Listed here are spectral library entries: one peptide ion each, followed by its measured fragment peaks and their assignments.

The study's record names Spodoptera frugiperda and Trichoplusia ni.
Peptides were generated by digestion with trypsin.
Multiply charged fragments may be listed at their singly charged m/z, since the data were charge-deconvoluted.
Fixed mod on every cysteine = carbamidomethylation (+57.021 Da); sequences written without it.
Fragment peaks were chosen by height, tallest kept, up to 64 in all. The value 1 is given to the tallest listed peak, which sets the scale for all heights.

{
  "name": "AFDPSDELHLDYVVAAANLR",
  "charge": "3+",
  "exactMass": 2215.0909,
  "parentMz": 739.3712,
  "peak_mz": [1882.967, 1341.730, 1204.667, 1185.515, 1169.543, 1105.571, 1091.585, 1070.481, 1042.483, 1022.444, 976.553, 942.998, 908.403, 907.416, 845.487, 813.499, 792.383, 714.425, 679.305, 675.322, 657.275, 651.308, 615.358, 544.321, 544.192, 542.244, 514.254, 494.296, 489.247, 477.200, 473.284, 429.161, 402.246, 392.147, 374.134, 372.176, 334.141, 300.118, 263.103, 259.092, 251.150, 243.134, 235.107, 228.134, 223.156, 219.113, 216.098, 215.139, 213.087, 201.124, 199.071, 191.118, 185.092, 183.055, 175.119, 173.129, 171.113, 156.077, 147.113, 136.076, 130.086, 129.102, 120.081, 110.072],
  "h": [0.252, 0.385, 0.393, 0.040, 0.093, 0.060, 0.427, 0.206, 0.047, 0.069, 0.284, 0.054, 0.046, 0.212, 0.054, 0.158, 0.076, 0.463, 0.143, 0.044, 0.041, 0.061, 0.455, 0.280, 0.053, 0.062, 0.041, 0.040, 0.058, 0.062, 0.125, 0.108, 0.054, 0.056, 0.062, 0.069, 0.132, 0.059, 0.257, 0.097, 0.110, 0.049, 0.086, 0.041, 0.047, 0.311, 0.041, 0.043, 0.049, 0.059, 0.040, 0.901, 0.074, 0.059, 0.156, 0.040, 0.041, 0.053, 0.134, 0.163, 0.062, 0.110, 1.000, 0.246],
  "label": ["y17", "y12", "y11", "", "", "", "y10", "", "", "", "y9", "", "", "", "", "y8", "", "y7", "int(PSDELH)", "", "", "", "y6", "y5", "", "int(PSDEL)", "", "", "", "", "y4", "int(PSDE)", "y3", "", "", "", "b3", "int(DPS)", "int(FD)", "", "int(LH)", "int(EL)", "int(FD-CO)", "int(NL)", "int(LH-CO)", "b2", "", "int(EL-CO)", "int(DP)", "", "", "a2", "int(PS)", "", "y1", "", "int(VA)", "", "", "imm Y", "", "", "imm F", "imm H"]
}
Match confidence: high, 99%

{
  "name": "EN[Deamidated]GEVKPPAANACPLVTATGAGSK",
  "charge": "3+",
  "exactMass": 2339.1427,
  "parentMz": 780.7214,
  "peak_mz": [1682.855, 1559.695, 1495.700, 1413.583, 1350.584, 1348.590, 1299.553, 1235.556, 1228.509, 1179.567, 1175.561, 1164.515, 1161.576, 1161.557, 1111.569, 1049.491, 1001.563, 994.485, 976.476, 904.513, 833.400, 828.423, 810.394, 791.426, 750.417, 692.358, 650.365, 591.307, 579.324, 522.270, 520.273, 512.198, 451.229, 447.222, 438.247, 431.141, 419.225, 413.130, 390.170, 332.192, 310.212, 302.098, 291.166, 277.085, 271.140, 261.156, 261.127, 244.166, 244.129, 229.118, 227.066, 226.119, 214.119, 211.144, 201.123, 187.071, 186.124, 186.088, 183.149, 180.102, 147.113, 133.043, 130.086, 129.102],
  "h": [0.095, 0.622, 0.586, 0.115, 0.146, 0.095, 0.097, 0.117, 0.260, 0.121, 0.082, 0.347, 0.132, 0.113, 0.134, 0.145, 1.000, 0.100, 0.103, 0.081, 0.089, 0.089, 0.120, 0.344, 0.073, 0.479, 0.112, 0.201, 0.082, 0.173, 0.211, 0.075, 0.123, 0.114, 0.146, 0.086, 0.143, 0.178, 0.205, 0.175, 0.091, 0.073, 0.088, 0.106, 0.198, 0.216, 0.150, 0.083, 0.111, 0.093, 0.104, 0.206, 0.195, 0.256, 0.095, 0.203, 0.099, 0.110, 0.275, 0.261, 0.327, 0.340, 0.179, 0.772],
  "label": ["y18", "", "", "", "", "", "", "", "", "b12", "", "", "", "b12-H2O", "", "", "y11", "b10", "b10-H2O", "y10", "", "", "", "y9", "", "y8", "", "y7", "", "int(PPAANA)", "y6", "b5-H2O", "int(PPAAN)", "", "", "b4", "y5", "b4-H2O", "", "", "int(PLV)", "b3", "y3", "", "", "", "", "", "", "", "b2-H2O", "", "", "", "", "", "", "int(GAG)", "", "", "y1", "imm C(cam)", "y1-NH3", "y1-H2O"]
}
Match confidence: fairly high, 95%

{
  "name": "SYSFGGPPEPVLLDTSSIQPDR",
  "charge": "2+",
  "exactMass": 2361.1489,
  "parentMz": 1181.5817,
  "peak_mz": [3528.795, 1877.944, 1821.939, 1763.915, 1745.904, 1666.864, 1648.853, 1569.820, 1440.769, 1422.757, 1343.716, 1244.649, 1131.564, 1018.478, 903.453, 861.476, 802.405, 746.445, 715.374, 678.289, 633.359, 628.341, 585.265, 581.233, 563.224, 553.233, 538.326, 520.277, 515.258, 498.232, 492.281, 467.193, 438.195, 425.219, 387.199, 383.131, 381.177, 370.172, 349.151, 338.134, 324.155, 320.123, 310.212, 306.144, 296.160, 252.134, 251.103, 235.107, 227.102, 223.108, 212.139, 212.103, 207.113, 199.107, 197.128, 195.113, 175.119, 173.129, 169.134, 155.081, 136.076, 127.087, 126.055, 120.081],
  "h": [0.026, 0.052, 0.018, 1.000, 0.046, 0.294, 0.017, 0.033, 0.833, 0.052, 0.022, 0.226, 0.229, 0.258, 0.308, 0.063, 0.073, 0.018, 0.056, 0.019, 0.040, 0.037, 0.026, 0.029, 0.018, 0.025, 0.023, 0.070, 0.126, 0.039, 0.037, 0.028, 0.067, 0.058, 0.333, 0.020, 0.060, 0.042, 0.018, 0.062, 0.380, 0.090, 0.038, 0.021, 0.058, 0.038, 0.088, 0.028, 0.081, 0.102, 0.055, 0.038, 0.028, 0.021, 0.041, 0.071, 0.224, 0.018, 0.027, 0.062, 0.070, 0.057, 0.019, 0.062],
  "label": ["", "y18", "", "y16", "y16-H2O", "y15", "y15-H2O", "y14", "y13", "y13-H2O", "y12", "y11", "y10", "y9", "y8", "", "y7", "", "y6", "b7-H2O", "int(PPEPVL)", "y5", "", "b6-H2O", "", "", "int(PVLLD)", "int(PPEPV)", "y4", "y4-NH3", "", "b4-H2O", "", "", "y3", "", "int(GPPE)", "y3-NH3", "int(SFGG)", "b3", "int(PPE)", "b3-H2O", "int(PVL)", "int(PPE-H2O)", "", "int(GPP)", "b2", "int(SF)", "int(PE)", "a2", "", "int(GGP)", "int(SF-CO)", "int(PE-CO)", "int(PV)", "int(PP)", "y1", "", "int(PV-CO)", "int(GP)", "imm Y", "int(GP-CO)", "", "imm F"]
}
Match confidence: high, 99%